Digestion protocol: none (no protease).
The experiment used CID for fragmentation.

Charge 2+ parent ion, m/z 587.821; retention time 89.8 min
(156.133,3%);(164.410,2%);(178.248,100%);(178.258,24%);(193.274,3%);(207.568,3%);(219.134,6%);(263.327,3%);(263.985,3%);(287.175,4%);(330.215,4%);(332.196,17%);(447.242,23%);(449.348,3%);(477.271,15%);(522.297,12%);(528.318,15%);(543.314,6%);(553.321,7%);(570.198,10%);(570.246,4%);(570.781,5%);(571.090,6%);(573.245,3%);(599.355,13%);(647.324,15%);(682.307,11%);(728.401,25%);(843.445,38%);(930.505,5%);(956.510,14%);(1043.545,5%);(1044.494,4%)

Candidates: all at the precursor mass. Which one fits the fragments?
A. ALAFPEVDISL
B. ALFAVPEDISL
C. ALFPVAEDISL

C
b and y ions matched: 5 for A, 8 for B and 10 for C.

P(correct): 0.99
Labelled peaks: 219.134 -> y2, 332.196 -> b3, 447.242 -> y4, 528.318 -> b5, 599.355 -> b6, 647.324 -> y6, 728.401 -> b7, 843.445 -> y8, 956.510 -> b9, 1043.545 -> b10